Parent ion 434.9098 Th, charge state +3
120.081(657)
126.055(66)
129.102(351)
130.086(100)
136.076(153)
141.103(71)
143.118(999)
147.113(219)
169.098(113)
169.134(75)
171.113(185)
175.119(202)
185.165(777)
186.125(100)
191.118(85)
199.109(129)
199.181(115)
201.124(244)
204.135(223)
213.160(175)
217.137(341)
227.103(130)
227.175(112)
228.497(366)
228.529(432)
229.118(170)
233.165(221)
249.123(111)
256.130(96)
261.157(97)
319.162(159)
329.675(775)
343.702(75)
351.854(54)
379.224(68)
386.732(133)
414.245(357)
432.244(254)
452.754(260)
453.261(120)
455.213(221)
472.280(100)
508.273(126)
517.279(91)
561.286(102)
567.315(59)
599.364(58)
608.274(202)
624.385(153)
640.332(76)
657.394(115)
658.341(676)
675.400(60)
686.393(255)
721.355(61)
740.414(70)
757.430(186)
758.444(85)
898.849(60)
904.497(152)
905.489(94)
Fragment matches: 175.119 -> y1, 414.245 -> y4, 599.364 -> y5, 686.393 -> y6, 343.702 -> y6²⁺, 757.430 -> y7, 379.224 -> y7²⁺, 904.497 -> y8, 452.754 -> y8²⁺, 517.279 -> y9²⁺, 171.113 -> b2, 740.414 -> y7-NH3, 508.273 -> y9-H2O²⁺, 143.118 -> a2, 120.081 -> immonium F
Call: GIVEFASK(cam)PAAR (confidence 90%)
PTMs: carbamidomethylation on K8
Molecular formula: C58H95N17O17
Calculated mass: 1301.7092 Da
Precursor error: -1.2 ppm
Bonds covered: 8 of 11
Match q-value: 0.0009
Protein match: Splicing factor, proline- and glutamine-rich (SFPQ, P23246)
Position in protein: 414-425

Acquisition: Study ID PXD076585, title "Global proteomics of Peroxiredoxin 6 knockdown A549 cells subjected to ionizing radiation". Sample from Homo sapiens. Conditions of this sample: strain: A549; material: cells. Digestion of the proteins employed trypsin. Which instrument and fragmentation? Orbitrap Exploris 480 and HCD.